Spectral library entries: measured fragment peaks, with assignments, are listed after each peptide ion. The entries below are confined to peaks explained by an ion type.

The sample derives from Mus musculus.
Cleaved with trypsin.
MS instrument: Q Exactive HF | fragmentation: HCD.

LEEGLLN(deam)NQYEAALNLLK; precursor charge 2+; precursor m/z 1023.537
129.102 ... 20 y1-18
130.086 ... 15 y1-17
136.075 ... 21 imm(Y)
143.117 ... 9 int(GL-28)
147.112 ... 23 y1
171.112 ... 9 int(GL)
187.070 ... 22 int(EG)
199.179 ... 12 int(LL-28)
215.138 ... 45 a2
227.174 ... 13 int(LL)
228.134 ... 18 int(LN)
230.076 ... 8 int(N(deam)N)
243.133 ... 81 b2
259.089 ... 12 int(EE)
260.195 ... 23 y2
282.143 ... 9 int(EGL-18)
284.195 ... 15 int(GLL)
300.154 ... 43 int(EGL)
316.113 ... 27 int(EEG)
341.217 ... 11 int(LNL)
343.160 ... 8 int(LN(deam)N)
358.134 ... 10 int(N(deam)NQ)
372.175 ... 15 b3
373.280 ... 13 y3
401.202 ... 14 a4
411.185 ... 25 b4-18
413.237 ... 21 int(EGLL)
429.197 ... 48 b4
487.321 ... 36 y4
514.284 ... 43 a5
524.268 ... 13 b5-18
542.280 ... 32 b5
600.404 ... 28 y5
627.368 ... 11 a6
655.363 ... 8 b6
671.443 ... 28 y6
742.479 ... 30 y7
871.519 ... 29 y8
1034.587 ... 36 y9
1145.613 ... 10 y10-17
1162.646 ... 22 y10
1276.689 ... 25 y11
1374.682 ... 16 y12-17
1391.709 ... 100 y12
1504.789 ... 52 y13
Certainty: probable
Close rivals: LEEGLLNN(deam)QYEAALNLLK | outside chance

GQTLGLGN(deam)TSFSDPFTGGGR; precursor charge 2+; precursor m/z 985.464
120.081 ... 31 imm(F)
175.118 ... 60 y1
186.087 ... 11 b2
269.122 ... 10 b3-18
287.134 ... 11 b3
346.181 ... 9 y4
439.227 ... 8 b5-18
691.349 ... 100 y7
1228.546 ... 11 y12
1343.585 ... 13 y13
1400.594 ... 40 y14
1570.718 ... 9 y16
Certainty: secure

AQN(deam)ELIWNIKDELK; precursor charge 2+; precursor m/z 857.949
129.102 ... 52 y1-18
130.086 ... 27 y1-17
147.112 ... 54 y1
159.091 ... 26 imm(W)
183.075 ... 58 b2-17
200.102 ... 68 b2
260.195 ... 40 y2
358.161 ... 54 int(N(deam)EL)
371.229 ... 10 y3-18
389.236 ... 7 y3
414.209 ... 25 int(IWN)
444.171 ... 8 b4
471.243 ... 19 int(N(deam)ELI)
486.250 ... 7 y4-18
504.266 ... 22 y4
557.252 ... 7 b5
632.356 ... 44 y5
745.444 ... 22 y6
1045.565 ... 100 y8
1158.649 ... 41 y9
1271.744 ... 32 y10
1515.779 ... 43 y12
Certainty: secure

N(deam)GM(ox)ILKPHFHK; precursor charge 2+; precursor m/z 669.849
129.102 ... 51 y1-18
130.085 ... 10 y1-17
147.111 ... 21 y1
173.054 ... 21 b2
235.119 ... 32 int(PH)
242.184 ... 7 int(LK)
256.090 ... 33 b3-64
266.161 ... 33 y2-18
284.170 ... 52 y2
302.075 ... 19 b3-18
320.089 ... 100 b3
382.184 ... 7 int(PHF)
431.233 ... 25 y3
433.168 ... 29 b4
482.253 ... 9 b5-64
510.275 ... 7 int(KPHF)
518.259 ... 16 a5
519.240 ... 6 int(PHFH)
546.249 ... 8 b5
568.290 ... 7 y4
665.349 ... 96 y5
793.441 ... 38 y6
906.530 ... 36 y7
1019.594 ... 10 y8
1055.527 ... 9 b9
Certainty: secure

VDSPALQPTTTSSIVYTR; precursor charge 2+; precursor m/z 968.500
141.102 ... 2 int(PA-28)
169.096 ... 15 int(PA)
175.118 ... 8 y1
185.091 ... 4 int(SP)
213.159 ... 1 int(IV)
238.118 ... 5 int(SPA-18)
256.128 ... 10 int(SPA)
276.166 ... 2 y2
282.181 ... 10 int(PAL)
302.134 ... 2 b3
369.213 ... 1 int(SPAL)
371.153 ... 9 int(DSPA)
410.236 ... 15 int(PALQ)
439.228 ... 6 y3
452.211 ... 4 b5-18
470.224 ... 9 b5
538.298 ... 5 y4
555.317 ... 1 a6
565.300 ... 5 b6-18
583.310 ... 8 b6
613.326 ... 1 y11(2+)
651.377 ... 1 y5
668.346 ... 2 y12-18(2+)
693.355 ... 3 b7-18
694.346 ... 1 b7-17
711.371 ... 5 b7
817.937 ... 1 y15(2+)
825.447 ... 2 y7
926.496 ... 5 y8
1027.541 ... 4 y9
1128.570 ... 2 y10
1208.626 ... 1 y11-17
1225.636 ... 100 y11
1336.677 ... 5 y12-17
1353.692 ... 19 y12
1466.781 ... 6 y13
Certainty: secure